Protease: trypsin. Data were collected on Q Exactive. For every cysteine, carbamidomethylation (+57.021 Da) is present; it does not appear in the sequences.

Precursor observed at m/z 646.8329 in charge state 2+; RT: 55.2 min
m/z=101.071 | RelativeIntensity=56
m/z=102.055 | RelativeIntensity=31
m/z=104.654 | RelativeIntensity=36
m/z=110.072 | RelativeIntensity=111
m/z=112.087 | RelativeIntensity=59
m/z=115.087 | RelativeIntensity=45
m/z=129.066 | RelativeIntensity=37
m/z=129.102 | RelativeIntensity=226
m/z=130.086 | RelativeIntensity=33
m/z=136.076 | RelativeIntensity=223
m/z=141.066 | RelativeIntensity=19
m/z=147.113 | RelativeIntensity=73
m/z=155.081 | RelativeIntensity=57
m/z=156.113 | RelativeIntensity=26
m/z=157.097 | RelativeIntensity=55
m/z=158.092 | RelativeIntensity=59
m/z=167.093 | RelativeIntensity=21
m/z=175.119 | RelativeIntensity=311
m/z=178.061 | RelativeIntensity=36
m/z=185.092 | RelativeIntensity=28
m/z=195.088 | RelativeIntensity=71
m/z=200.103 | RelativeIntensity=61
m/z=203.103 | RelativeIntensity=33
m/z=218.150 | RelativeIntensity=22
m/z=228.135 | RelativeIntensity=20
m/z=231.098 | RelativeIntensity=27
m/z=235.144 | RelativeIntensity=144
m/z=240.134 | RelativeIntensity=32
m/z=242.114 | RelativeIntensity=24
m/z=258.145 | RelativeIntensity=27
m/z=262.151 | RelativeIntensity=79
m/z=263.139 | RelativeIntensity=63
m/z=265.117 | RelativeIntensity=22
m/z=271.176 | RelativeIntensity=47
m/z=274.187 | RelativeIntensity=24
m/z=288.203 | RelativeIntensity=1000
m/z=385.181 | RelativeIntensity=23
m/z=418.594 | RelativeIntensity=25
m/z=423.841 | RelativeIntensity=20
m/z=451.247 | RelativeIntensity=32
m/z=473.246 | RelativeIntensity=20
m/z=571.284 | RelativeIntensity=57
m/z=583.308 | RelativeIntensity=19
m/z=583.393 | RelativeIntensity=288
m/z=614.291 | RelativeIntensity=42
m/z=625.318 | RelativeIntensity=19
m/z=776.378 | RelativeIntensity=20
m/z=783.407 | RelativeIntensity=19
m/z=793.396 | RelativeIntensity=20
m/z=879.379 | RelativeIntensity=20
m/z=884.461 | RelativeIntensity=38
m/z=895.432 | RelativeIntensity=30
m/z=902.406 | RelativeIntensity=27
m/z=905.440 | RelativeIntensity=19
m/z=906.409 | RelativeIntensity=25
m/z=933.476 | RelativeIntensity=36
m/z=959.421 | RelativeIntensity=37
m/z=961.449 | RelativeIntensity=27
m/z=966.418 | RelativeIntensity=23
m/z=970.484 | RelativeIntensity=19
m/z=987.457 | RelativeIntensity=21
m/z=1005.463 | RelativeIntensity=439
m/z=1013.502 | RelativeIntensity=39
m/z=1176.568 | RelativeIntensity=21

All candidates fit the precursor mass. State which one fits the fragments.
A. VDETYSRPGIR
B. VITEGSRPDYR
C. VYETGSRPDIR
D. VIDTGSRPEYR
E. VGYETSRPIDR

Answer: C
Matched b and y ions by option: 3 for A, 2 for B, 5 for C, 1 for D and 3 for E.

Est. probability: 99%
Explained peaks: 175.12 (y1) | 288.20 (y2) | 451.25 (y8(2+)) | 263.14 (b2) | 1005.46 (b9) | 158.09 (y1-NH3) | 271.18 (y2-NH3) | 783.41 (y7-NH3) | 884.46 (y8-NH3) | 1013.50 (y9-NH3) | 1176.57 (y10-NH3) | 987.46 (b9-H2O) | 235.14 (a2) | 203.10 (int. ET-CO) | 231.10 (int. ET) | 102.06 (imm E) | 112.09 (imm R-NH3) | 136.08 (imm Y)